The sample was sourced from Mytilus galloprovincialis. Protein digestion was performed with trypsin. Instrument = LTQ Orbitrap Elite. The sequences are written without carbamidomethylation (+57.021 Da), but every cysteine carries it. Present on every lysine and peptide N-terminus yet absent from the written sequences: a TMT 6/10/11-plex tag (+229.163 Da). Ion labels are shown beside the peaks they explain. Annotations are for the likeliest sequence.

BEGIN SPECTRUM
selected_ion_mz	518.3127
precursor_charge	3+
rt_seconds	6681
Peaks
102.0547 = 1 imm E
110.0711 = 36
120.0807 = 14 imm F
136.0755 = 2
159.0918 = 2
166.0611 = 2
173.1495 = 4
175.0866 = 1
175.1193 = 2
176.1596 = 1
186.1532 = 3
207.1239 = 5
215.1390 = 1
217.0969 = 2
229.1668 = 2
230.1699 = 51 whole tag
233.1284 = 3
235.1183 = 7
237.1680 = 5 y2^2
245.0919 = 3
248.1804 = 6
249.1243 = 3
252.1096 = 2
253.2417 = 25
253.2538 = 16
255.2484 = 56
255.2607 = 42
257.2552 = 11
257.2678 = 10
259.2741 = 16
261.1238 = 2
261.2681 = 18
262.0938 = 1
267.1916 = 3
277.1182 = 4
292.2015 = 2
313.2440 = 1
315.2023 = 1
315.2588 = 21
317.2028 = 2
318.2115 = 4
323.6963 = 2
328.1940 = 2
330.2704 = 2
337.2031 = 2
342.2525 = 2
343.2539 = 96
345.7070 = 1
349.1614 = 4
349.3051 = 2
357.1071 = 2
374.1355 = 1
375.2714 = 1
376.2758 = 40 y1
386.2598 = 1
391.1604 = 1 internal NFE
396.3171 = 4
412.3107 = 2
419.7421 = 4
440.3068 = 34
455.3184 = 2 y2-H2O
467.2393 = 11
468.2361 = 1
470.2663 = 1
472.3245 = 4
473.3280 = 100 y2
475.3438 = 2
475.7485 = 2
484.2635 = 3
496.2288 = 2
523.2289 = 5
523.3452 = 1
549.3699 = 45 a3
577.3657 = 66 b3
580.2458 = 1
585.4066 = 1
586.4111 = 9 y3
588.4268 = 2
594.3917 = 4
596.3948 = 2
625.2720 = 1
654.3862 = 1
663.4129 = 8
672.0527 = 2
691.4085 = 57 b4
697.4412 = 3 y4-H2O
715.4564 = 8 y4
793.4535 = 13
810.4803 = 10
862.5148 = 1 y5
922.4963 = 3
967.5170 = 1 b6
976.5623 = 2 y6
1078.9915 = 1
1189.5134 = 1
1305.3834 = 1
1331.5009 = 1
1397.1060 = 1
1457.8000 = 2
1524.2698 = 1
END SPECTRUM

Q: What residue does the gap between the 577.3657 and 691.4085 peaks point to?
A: Measured gap 114.0428 versus residue mass 114.0429: a match to asparagine (N).

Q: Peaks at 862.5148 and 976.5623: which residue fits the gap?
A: Here the gap is 114.0475, a match for asparagine (N) with its residue mass of 114.0429.

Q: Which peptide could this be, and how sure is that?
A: FLSNFELPK (prob. 0.85)

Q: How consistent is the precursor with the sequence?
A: Error in ppm: +6.2 (calculated m/z 518.3095).

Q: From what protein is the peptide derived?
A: Reverse transcriptase domain-containing protein (MGAL_10B022389, A0A8B6CUJ8), residues 234 to 242 (shared; other genes: 2).